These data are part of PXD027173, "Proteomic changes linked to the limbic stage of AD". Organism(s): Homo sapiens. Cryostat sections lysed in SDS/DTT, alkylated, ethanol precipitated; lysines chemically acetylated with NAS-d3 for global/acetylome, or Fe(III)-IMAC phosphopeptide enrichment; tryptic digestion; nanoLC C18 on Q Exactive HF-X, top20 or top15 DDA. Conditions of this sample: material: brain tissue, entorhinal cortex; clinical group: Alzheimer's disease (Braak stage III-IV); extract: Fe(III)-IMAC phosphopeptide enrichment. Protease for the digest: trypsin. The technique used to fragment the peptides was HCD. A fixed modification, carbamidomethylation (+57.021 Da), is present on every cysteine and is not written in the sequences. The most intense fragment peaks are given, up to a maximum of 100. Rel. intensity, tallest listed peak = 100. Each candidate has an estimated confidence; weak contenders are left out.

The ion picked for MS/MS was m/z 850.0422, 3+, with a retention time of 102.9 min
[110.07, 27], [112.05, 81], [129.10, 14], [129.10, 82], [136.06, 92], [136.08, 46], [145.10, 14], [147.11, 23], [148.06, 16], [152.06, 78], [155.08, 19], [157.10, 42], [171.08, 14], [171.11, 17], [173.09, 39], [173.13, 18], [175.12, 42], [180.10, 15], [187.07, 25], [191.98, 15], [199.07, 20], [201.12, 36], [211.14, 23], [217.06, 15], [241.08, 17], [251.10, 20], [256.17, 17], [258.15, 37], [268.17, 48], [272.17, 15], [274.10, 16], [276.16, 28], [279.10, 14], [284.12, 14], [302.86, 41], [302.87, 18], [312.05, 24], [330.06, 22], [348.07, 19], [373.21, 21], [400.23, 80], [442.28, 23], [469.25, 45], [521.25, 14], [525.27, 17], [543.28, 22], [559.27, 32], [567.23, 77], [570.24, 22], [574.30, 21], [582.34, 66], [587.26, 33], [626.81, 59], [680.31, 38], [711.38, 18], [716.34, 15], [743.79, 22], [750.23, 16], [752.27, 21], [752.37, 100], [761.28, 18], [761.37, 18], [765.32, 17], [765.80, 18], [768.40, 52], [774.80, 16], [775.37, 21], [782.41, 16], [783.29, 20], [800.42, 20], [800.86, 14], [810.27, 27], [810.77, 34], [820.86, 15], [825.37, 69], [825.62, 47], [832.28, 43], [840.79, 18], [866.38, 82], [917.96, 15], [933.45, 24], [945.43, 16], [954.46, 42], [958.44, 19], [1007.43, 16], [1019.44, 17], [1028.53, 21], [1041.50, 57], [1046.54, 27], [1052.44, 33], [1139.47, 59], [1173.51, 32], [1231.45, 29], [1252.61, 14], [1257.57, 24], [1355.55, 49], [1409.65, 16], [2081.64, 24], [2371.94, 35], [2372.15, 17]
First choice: ATLSSTSGLDLM[+15.9949]SESGEGEIS[+79.9663]PQR - 99%
Modified residues: oxidation on M12 and phosphorylation on S21
Chemical formula: C99H167N28O46PS
Theoretical neutral mass: 2547.1048 Da
Precursor mass error: +0.0 ppm
Matched intensity: 37%
Bond coverage: 12 of 23
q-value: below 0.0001
Protein: LIM domain only protein 7 (LMO7, Q8WWI1)
Protein positions: 1006-1029
Taxon: Homo sapiens
Peaks accounted for:
- 175.12: y1 +R
- 400.23: y3 +PQ
- 567.23: y4 +S[+79.9663]
- 680.31: y5 +I
- 866.38: y7 +GE
- 1052.44: y9 +GE
- 1139.47: y10 +S
- 570.24: y10(2+)
- 1355.55: y12 +SE
- 173.09: b2 +AT
- 373.21: b4 +LS
- 933.45: b10
- 1046.54: b11 +L
- 1409.65: b14 +M[+15.9949]SE
- 469.25: y4-98
- 582.34: y5-98
- 711.38: y6-98
- 768.40: y7-98
- 954.46: y9-98
- 1041.50: y10-98
- 521.25: y10-98(2+)
- 1257.57: y12-98
- 945.43: y18-98(2+)
- 155.08: b2-18
- 268.17: b3-18
- 543.28: b6-18
- 800.42: b9-18
- 1028.53: b11-18
- 145.10: a2
- 258.15: internal-SGL
- 274.10: internal-ESG